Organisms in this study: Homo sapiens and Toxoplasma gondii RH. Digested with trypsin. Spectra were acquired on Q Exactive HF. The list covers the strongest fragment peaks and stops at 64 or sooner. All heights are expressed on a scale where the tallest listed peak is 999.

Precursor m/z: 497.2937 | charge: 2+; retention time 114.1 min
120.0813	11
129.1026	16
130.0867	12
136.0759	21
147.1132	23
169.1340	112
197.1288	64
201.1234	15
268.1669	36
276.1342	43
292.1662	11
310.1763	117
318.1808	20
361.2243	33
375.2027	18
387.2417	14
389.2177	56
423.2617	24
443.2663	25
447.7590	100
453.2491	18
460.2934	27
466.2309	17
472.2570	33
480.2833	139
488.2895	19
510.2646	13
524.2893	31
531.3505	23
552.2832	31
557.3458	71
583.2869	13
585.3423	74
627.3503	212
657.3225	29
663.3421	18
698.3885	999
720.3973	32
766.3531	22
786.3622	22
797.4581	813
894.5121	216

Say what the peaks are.
147.1132 [y1], 310.1763 [y2], 423.2617 [y3], 480.2833 [y4], 627.3503 [y5], 698.3885 [y6], 797.4581 [y7], 894.5121 [y8], 447.7590 [y8^2], 197.1288 [b2], 129.1026 [y1-H2O], 130.0867 [y1-NH3], 292.1662 [y2-H2O], 169.1340 [a2], 488.2895 [precursor-H2O^2], 268.1669 [internal PVA], 276.1342 [internal AFG], 318.1808 [internal VAF], 375.2027 [internal VAFG], 389.2177 [internal AFGL], 472.2570 [internal PVAFG], 585.3423 [internal PVAFGL], 120.0813 [imm F], 136.0759 [imm Y]

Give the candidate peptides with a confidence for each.
VPVAFGLYK [99%]

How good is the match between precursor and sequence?
Error in ppm: +3.4 (calculated m/z 497.2920).

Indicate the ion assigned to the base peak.
The peak at m/z 698.3885 belongs to y6, i.e. the last 6 residues (AFGLYK), charge 1+.

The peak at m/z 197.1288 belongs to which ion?
It is b2 at m/z 197.1288: the first 2 residues (VP), charge 1+.